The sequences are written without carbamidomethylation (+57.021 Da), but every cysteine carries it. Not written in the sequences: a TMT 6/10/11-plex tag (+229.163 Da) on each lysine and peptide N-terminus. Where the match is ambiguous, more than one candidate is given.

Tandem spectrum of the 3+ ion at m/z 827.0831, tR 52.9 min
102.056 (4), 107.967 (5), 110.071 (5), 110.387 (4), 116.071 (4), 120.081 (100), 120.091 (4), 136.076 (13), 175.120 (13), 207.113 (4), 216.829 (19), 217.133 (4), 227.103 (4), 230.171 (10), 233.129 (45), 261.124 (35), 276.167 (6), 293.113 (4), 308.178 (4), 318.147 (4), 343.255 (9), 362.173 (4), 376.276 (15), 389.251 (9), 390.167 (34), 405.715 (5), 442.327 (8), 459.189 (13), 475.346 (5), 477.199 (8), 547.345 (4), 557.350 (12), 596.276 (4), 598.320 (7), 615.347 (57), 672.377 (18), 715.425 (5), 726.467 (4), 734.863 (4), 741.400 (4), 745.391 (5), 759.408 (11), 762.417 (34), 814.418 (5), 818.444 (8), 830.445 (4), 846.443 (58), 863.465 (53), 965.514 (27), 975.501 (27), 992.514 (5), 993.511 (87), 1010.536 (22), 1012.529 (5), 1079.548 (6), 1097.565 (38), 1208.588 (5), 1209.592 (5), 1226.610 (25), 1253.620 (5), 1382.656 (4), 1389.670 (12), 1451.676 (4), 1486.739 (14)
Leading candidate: LVDDSSFPYESFTFPELTR
Certainty: high
Modified residues: only the fixed ones | Chemical formula: C112[13C]4H168N23[15N]O36 | Cleavages seen: 17 of 18 | Protein match: Beta-hexosaminidase subunit alpha (Hexa, Q641X3) | Observed mass: 2478.227 Da | Specificity: one end was not made by the enzyme | Stretches of unproven order: P15-E16
Assignments:
120.081  immonium F
993.511  b7
846.443  b6
615.347  y5
863.465  y7
233.129  internal PY-CO
1097.565  y9
261.124  internal PY
390.167  internal PYE
762.417  y6
965.514  a7
975.501  b7-H2O
1226.610  y10
1010.536  y8
672.377  b4
175.120  y1
136.076  immonium Y
557.350  b3
1389.670  y11
759.408  b5
230.171  intact tag
343.255  b1
389.251  y3
818.444  a6
477.199  internal PYES
442.327  b2
598.320  y5-NH3
1079.548  y9-H2O
276.167  y2
992.514  y8-H2O
745.391  y6-NH3
1209.592  y10-NH3
1208.588  y10-H2O
1253.620  b9
293.113  internal YE
227.103  internal PE
734.863  y12-H2O++
741.400  b5-H2O
102.056  immonium E
308.178  y5++

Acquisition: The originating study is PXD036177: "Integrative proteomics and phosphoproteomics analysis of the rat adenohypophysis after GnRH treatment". The sample was taken from Rattus norvegicus. Experimental condition: material: adenohypophysis; multiplexed conditions: negative control and GnRH (gonadorelin) treated. The proteins were cleaved with trypsin. Measured on Q Exactive HF (HCD).